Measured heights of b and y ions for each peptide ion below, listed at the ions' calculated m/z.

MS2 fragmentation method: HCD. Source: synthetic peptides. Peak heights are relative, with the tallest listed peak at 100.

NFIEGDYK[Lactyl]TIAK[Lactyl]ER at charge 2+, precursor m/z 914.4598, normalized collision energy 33
175.119;24 "y1",262.119;35 "b2",304.162;6 "y2",375.203;16 "b3",495.285;15 "y7++",
504.278;5 "y3",575.315;21 "y4",688.399;10 "y5",789.446;18 "y6",989.563;13 "y7",
1039.473;100 "b8",1152.626;14 "y8",1267.653;6 "y9",1324.674;33 "y10",1453.717;32 "y11",
1566.801;13 "y12"

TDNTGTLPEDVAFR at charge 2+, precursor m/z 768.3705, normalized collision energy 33
175.119;9 "y1",217.082;9 "b2",322.187;3 "y2",331.125;7 "b3",393.224;6 "y3",
417.211;3 "y7++",432.173;3 "b4",492.293;16 "y4",590.242;2 "b6",607.320;6 "y5",
736.362;2 "y6",833.415;100 "y7",946.499;24 "y8",1047.547;15 "y9",1104.568;32 "y10",
1205.616;11 "y11",1319.659;2 "y12"

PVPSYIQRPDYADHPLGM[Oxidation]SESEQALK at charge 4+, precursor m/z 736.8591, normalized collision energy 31
147.113;23 "y1",197.128;67 "b2",260.197;10 "y2",294.181;1 "b3",331.234;5 "y3",
381.213;1 "b4",459.293;8 "y4",544.277;1 "b5",547.267;2 "b14+++",577.304;1 "b10++",
588.335;2 "y5",653.321;37 "y12++",675.367;7 "y6",685.332;4 "b18+++",714.342;1 "b19+++",
720.672;2 "y19+++",721.851;13 "y13++",763.359;6 "y20+++",779.364;4 "y14++",801.053;6 "y21+++",
804.410;6 "y7",820.397;2 "b14++",855.408;19 "y22+++",884.418;20 "y23+++",891.442;5 "y8",
916.769;100 "y24+++",933.441;3 "b25+++",941.520;1 "b8",949.792;2 "y25+++",1002.454;3 "y18++",
1038.477;7 "y9",1095.499;15 "y10",1144.534;1 "y20++",1179.047;2 "b21++",1201.076;1 "y21++",
1208.583;5 "y11",1305.635;9 "y12",1307.598;12 "b23++",1502.727;1 "b13",1628.758;1 "y15"

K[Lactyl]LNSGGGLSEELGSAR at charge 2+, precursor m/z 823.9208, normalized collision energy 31
175.119;38 "y1",246.156;13 "y2",314.207;78 "b2",333.188;20 "y3",390.210;43 "y4",
428.250;45 "b3",481.251;5 "y9++",503.294;34 "y5",515.282;10 "b4",566.783;5 "y12++",
572.304;18 "b5",572.778;6 "b11++",632.336;18 "y6",686.347;3 "b7",761.379;26 "y7",
799.431;6 "b8",848.411;50 "y8",886.463;1 "b9",961.495;11 "y9",1018.516;22 "y10",
1075.538;36 "y11",1132.559;66 "y12",1219.591;50 "y13",1314.654;4 "b13",1333.634;100 "y14",
1446.718;16 "y15"

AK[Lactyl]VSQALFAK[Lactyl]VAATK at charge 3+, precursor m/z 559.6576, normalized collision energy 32
147.113;53 "y1",248.160;22 "y2",272.160;66 "b2",293.663;5 "b5++",319.198;31 "y3",
329.182;18 "b6++",345.213;9 "y6++",371.229;57 "b3",380.732;16 "y7++",385.724;2 "b7++",
390.235;59 "y4",454.266;22 "y8++",458.261;14 "b4",459.258;16 "b8++",489.303;52 "y5",
586.320;32 "b5",594.835;4 "b10++",644.369;1 "b11++",657.357;100 "b6",689.419;66 "y6",
760.456;77 "y7",770.441;23 "b7",907.525;79 "y8",917.509;10 "b8",988.546;8 "b9",
1020.609;8 "y9",1188.662;1 "b10"

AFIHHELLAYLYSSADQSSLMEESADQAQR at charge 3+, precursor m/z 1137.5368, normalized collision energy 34
175.119;56 "y1",303.178;12 "y2",374.215;23 "y3",424.724;9 "b7++",469.256;17 "b4",
481.266;23 "b8++",502.273;83 "y4",516.785;68 "b9++",598.317;51 "b10++",606.315;17 "b5",
617.300;16 "y5",654.859;28 "b11++",688.337;13 "y6",735.357;46 "b6",775.369;62 "y7",
848.441;59 "b7",904.412;59 "y8",961.525;62 "b8",1032.562;100 "b9",1033.454;89 "y9",
1164.495;94 "y10",1195.626;68 "b10",1277.579;33 "y11",1308.710;35 "b11",1364.611;41 "y12",
1451.643;41 "y13",1471.773;16 "b12",1579.702;13 "y14"

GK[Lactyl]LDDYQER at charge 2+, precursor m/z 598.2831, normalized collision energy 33
175.119;11 "y1",258.145;54 "b2",304.162;4 "y2",371.229;6 "b3",432.220;5 "y3",
486.256;1 "b4",569.772;1 "y8++",595.283;28 "y4",710.310;28 "y5",825.337;67 "y6",
938.421;100 "y7"

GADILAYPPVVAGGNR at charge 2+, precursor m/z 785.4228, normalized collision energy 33
129.066;2 "b2",175.119;7 "y1",244.093;14 "b3",346.183;1 "y3",357.177;10 "b4",
403.205;2 "y4",433.746;8 "y9++",470.261;4 "b5",474.242;3 "y5",515.277;1 "y10++",
541.298;4 "b6",573.310;2 "y6",672.379;1 "y7",704.361;2 "b7",769.432;6 "y8",
866.484;100 "y9",1029.548;34 "y10",1100.585;30 "y11",1213.669;12 "y12"

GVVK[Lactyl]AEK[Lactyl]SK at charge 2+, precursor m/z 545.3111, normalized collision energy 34
147.113;5 "y1",157.097;25 "b2",234.145;12 "y2",256.166;8 "b3",417.732;16 "y6++",
434.261;24 "y3",456.282;3 "b4",467.266;19 "y7++",527.319;1 "b5",563.304;25 "y4",
634.341;100 "y5",656.361;1 "b6",834.457;78 "y6",933.525;44 "y7",943.509;1 "b8"

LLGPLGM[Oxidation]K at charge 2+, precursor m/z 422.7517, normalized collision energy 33
147.113;29 "y1",227.175;32 "b2",281.157;24 "y5++",284.197;5 "b3",294.148;14 "y2",
309.668;5 "y6++",351.170;35 "y3",464.254;16 "y4",561.307;26 "y5",618.328;100 "y6",
731.412;19 "y7"

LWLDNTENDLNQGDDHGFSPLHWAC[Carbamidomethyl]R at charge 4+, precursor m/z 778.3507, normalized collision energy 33
175.119;17 "y1",300.171;100 "b2",335.150;8 "y2",365.166;18 "y5++",406.187;23 "y3",
413.255;4 "b3",456.552;2 "y11+++",470.235;9 "y7++",513.751;5 "y8++",528.282;4 "b4",
552.244;3 "y14+++",592.266;49 "y4",594.930;2 "y15+++",615.795;9 "y10++",632.945;4 "y16+++",
684.325;24 "y11++",708.982;3 "y18+++",729.325;30 "y5",741.838;14 "y12++",746.996;3 "y19+++",
799.352;4 "y13++",827.863;30 "y14++",842.409;3 "y6",891.892;11 "y15++",939.462;35 "y7",
940.906;12 "b16++",948.913;37 "y16++",1005.455;21 "y17++",1026.494;22 "y8",1062.969;17 "y18++",
1101.485;4 "b9",1119.990;31 "y19++",1173.562;10 "y9",1184.512;12 "y20++",1230.584;28 "y10",
1235.035;5 "y21++",1349.570;4 "y23++",1367.643;14 "y11",1482.670;6 "y12",1654.718;4 "y14"

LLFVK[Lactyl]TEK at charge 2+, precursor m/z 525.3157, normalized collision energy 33
147.113;10 "y1",227.175;30 "b2",276.155;4 "y2",289.163;1 "y4++",374.244;3 "b3",
377.203;16 "y3",412.232;5 "y6++",577.319;31 "y4",676.388;26 "y5",823.456;100 "y6",
936.540;16 "y7"

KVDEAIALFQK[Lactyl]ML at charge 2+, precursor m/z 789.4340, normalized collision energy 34
132.102;5 "y1",228.171;5 "b2",263.142;58 "y2",343.198;12 "b3",426.238;6 "y6++",
463.258;32 "y3",472.240;11 "b4",543.277;24 "b5",591.317;8 "y4",656.361;48 "b6",
658.366;44 "b11++",727.398;56 "b7",840.483;100 "b8",987.551;53 "b9",1115.609;81 "b10",
1315.726;16 "b11"